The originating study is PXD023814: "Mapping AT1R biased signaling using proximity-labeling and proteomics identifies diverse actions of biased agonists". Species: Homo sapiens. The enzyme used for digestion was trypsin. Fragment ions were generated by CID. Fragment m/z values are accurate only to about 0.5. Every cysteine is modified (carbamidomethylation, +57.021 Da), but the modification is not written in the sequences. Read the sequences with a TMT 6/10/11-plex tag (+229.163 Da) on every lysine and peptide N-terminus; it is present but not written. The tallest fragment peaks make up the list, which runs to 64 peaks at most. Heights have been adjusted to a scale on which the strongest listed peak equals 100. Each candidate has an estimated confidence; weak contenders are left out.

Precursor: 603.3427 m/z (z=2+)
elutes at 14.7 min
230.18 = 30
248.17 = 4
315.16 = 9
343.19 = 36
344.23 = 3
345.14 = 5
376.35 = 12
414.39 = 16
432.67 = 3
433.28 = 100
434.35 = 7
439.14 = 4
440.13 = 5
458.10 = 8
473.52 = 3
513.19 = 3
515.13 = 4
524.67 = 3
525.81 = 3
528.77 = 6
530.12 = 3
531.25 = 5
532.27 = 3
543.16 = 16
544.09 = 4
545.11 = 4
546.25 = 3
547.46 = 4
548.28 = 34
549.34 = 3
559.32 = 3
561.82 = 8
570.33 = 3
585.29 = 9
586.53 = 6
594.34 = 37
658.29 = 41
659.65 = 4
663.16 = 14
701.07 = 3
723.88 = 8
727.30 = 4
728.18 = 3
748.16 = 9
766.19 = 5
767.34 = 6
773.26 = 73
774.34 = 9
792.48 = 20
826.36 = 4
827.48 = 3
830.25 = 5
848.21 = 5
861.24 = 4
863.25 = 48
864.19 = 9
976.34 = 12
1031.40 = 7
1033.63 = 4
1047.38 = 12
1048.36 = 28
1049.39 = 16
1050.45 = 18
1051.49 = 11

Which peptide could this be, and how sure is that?
IAEDDGK - near certain

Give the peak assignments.
mz,ion
433.28,y2
773.26,b5
863.25,y6
658.29,b4
594.34,precursor-18^2+
343.19,b1
548.28,y3
792.48,y5
543.16,b3
414.39,b2
663.16,y4
376.35,y1
774.34,b5 M+1
864.19,y6 M+1
315.16,a1
434.35,y2 M+1
531.25,y3-17
830.25,b6
515.13,a3
544.09,b3 M+1
549.34,y3 M+1

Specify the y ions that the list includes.
y1, y2, y3, y4, y5 and y6.

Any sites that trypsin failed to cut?
Missed cleavages: none.

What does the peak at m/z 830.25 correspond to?
The signal at m/z 830.25 is annotated b6: the first 6 residues (IAEDDG), charge 1+.

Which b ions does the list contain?
b1, b2, b3, b4, b5 and b6.